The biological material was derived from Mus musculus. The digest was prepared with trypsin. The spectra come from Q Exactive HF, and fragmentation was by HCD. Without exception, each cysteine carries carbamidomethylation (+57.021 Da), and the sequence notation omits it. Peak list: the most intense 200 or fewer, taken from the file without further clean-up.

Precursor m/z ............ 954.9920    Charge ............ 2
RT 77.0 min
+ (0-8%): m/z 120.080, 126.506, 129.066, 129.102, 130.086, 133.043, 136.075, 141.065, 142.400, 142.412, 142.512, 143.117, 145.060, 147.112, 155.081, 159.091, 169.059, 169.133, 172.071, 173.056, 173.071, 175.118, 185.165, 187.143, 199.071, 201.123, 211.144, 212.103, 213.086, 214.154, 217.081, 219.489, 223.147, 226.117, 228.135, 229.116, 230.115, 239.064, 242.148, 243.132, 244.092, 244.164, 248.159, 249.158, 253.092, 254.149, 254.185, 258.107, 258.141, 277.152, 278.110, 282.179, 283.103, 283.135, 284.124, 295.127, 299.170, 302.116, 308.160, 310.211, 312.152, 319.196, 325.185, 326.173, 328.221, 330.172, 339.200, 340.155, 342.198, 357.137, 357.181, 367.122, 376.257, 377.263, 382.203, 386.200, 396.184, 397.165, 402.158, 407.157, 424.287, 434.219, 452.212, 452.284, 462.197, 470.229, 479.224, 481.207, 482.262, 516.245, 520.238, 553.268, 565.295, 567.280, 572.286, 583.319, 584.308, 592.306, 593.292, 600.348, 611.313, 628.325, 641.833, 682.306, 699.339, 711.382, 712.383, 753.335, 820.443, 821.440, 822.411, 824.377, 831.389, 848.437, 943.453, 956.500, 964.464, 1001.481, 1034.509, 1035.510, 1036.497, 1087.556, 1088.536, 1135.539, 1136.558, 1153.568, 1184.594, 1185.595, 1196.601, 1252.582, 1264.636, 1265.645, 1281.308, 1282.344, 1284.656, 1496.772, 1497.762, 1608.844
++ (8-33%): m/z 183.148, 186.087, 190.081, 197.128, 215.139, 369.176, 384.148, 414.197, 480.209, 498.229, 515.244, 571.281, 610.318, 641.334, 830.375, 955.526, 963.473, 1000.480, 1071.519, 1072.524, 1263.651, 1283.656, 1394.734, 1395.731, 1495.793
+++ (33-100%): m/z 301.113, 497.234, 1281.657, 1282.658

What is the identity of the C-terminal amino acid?
K = lysine.

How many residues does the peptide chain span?
It has 18 residues.

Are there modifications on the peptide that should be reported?
No modification to report.

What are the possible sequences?
DGQLTLPLAGIMQHDATK (confidence 99%)

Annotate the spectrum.
y12 = 1281.66, y12 iso1 = 1282.66, b3 = 301.11, b5-H2O = 497.23, y9 = 1000.48, b6-H2O = 610.32, y10 = 1071.52, y5 = 571.28, y7 = 830.38, b4 = 414.20, y13 = 1394.73, b5 = 515.24, int GQ = 186.09, y14 = 1495.79, y12 iso2 = 1283.66, int LP-CO = 183.15, y12-H2O = 1263.65, int LT = 215.14, int LT-H2O = 197.13, y10 iso1 = 1072.52, y13 iso1 = 1395.73, y12²⁺ = 641.33, b2 = 173.06, b3-H2O = 283.10, y1-H2O = 129.10, int LP = 211.14, a4 = 386.20, y12-NH3 = 1264.64, y1 = 147.11, int LT-CO = 187.14, y9 iso1 = 1001.48, y6 = 699.34, int GQL = 299.17, y6-NH3 = 682.31, y11 = 1184.59, b6 = 628.33, int PLA = 282.18, int QL = 242.15, b3 iso1 = 302.12, int LTL-H2O = 310.21, y4 = 434.22, y5 iso1 = 572.29, int PLAG = 339.20, y12²⁺ iso1 = 641.83, int AG = 129.07, y1-NH3 = 130.09, y5-H2O = 553.27, y3 = 319.20, y12-NH3 iso1 = 1265.65, b8-H2O = 820.44, y12 iso3 = 1284.66, int HD = 253.09, y11 iso1 = 1185.60, a2 = 145.06, int PLAGI = 452.28, b4-H2O = 396.18, y8 = 943.45, b5 iso1 = 516.25, y2 = 248.16, int QL-CO = 214.15, int LTL = 328.22, b4-NH3 = 397.17, b8-H2O iso1 = 821.44, b16-H2O²⁺ = 822.41

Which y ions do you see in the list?
y1, y2, y3, y4, y5, y6, y7, y8, y9, y10, y11, y12, y13 and y14.

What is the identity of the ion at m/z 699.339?
The peak at m/z 699.339 belongs to y6, i.e. the last 6 residues (QHDATK), charge 1+.

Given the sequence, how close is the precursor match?
The error is -4.2 ppm relative to the theoretical m/z of 954.9960.

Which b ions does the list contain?
b2, b3, b4, b5 and b6.